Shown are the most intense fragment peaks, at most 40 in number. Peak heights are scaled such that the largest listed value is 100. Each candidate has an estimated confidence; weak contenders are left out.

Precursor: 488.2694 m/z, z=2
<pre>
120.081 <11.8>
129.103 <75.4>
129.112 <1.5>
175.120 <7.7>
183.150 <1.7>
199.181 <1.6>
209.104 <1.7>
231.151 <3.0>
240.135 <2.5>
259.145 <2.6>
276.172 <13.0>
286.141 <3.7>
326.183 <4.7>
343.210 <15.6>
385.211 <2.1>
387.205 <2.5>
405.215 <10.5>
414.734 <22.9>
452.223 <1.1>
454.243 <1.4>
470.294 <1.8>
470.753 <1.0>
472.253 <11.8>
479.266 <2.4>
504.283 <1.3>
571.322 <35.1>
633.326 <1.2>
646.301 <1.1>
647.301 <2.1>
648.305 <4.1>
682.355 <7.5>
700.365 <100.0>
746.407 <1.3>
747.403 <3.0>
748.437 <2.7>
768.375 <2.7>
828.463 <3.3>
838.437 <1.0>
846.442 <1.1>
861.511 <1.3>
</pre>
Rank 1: FKEVEPAR [very high, 99%]
Monoisotopic mass: 974.5185 Da
Mass error: +5.9 ppm
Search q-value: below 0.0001
Protein's organism: Nitratidesulfovibrio vulgaris
Residues whose order the peaks leave open: P6-A7
Assignments:
imm. F	120.08
y1	175.12
b2-NH3	259.15
b2	276.17
y3-NH3	326.18
y3	343.21
b3-H2O	387.21
b3	405.22
y7(2+)	414.73
y4-H2O	454.24
y4	472.25
precursor-H2O(2+)	479.27
b4	504.28
y5	571.32
b5	633.33
y6-H2O	682.36
y6	700.37
y7	828.46

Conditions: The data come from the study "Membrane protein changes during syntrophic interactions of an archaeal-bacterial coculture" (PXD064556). Species in the dataset: Nitratidesulfovibrio vulgaris str. Hildenborough and Methanococcus maripaludis S2. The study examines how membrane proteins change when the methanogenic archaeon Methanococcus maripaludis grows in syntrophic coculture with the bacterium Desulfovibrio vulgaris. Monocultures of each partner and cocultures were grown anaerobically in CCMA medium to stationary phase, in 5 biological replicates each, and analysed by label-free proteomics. Experimental condition: material: whole cells; medium: CCMA medium, anaerobic, 37 °C; time: stationary phase. Proteins were subjected to digestion with trypsin. Fragmentation was carried out by HCD, with Orbitrap Exploris 480 as the instrument.